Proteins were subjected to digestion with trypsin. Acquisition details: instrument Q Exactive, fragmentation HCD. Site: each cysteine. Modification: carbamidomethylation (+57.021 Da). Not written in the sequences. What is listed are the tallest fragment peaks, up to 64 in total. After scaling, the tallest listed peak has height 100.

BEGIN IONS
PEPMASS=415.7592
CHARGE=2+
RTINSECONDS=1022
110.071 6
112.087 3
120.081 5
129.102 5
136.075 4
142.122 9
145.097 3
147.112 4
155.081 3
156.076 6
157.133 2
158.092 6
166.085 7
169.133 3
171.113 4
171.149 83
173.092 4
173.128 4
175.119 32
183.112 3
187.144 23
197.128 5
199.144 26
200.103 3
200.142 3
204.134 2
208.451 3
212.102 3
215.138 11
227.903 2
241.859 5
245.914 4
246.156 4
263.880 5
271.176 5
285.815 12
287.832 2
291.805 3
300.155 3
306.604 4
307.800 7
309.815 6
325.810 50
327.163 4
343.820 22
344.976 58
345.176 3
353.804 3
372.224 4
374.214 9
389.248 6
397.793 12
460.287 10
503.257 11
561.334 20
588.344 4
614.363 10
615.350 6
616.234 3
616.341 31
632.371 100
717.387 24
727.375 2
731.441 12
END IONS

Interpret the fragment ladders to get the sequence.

Given a precursor m/z of 415.7592 and a charge of 2+, the neutral mass equals 829.504 Da.

From the C-terminus, the y series, with water plus one proton (19.018) as its origin:
y1 175.119: +156.101 = R
y3 389.248: +214.129 = perhaps L/I + T (order unknown)
y4 460.287: +71.039 = A
y5 561.334: +101.047 = T
y6 632.371: +71.037 = A
y7 731.441: +99.070 = V
Gap between the last y ion and the whole peptide (MH+): 99.07 = V

Result: VVATA[214.129]R, incomplete where a mass is shown.

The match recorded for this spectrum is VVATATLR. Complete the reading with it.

TL weighs 214.132, for the gap of 214.129.
Calculated mass 829.502 Da; observed 829.504 Da.

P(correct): 0.99
Fragment ions: y6+ (632.37), a2+ (171.15), y1+ (175.12), b2+ (199.14), TL-CO internal (187.14), y5+ (561.33), y7+ (731.44), TL internal (215.14), y4+ (460.29), y6-H2O+ (614.36), y1-NH3+ (158.09), y3+ (389.25), y6-NH3+ (615.35), TL-H2O internal (197.13), y2-NH3+ (271.18), AT internal (173.09), y3-NH3+ (372.22), VA internal (171.11), AT-CO internal (145.10), Imm-R-NH3 (112.09), AT-H2O internal (155.08), ATAT internal (345.18)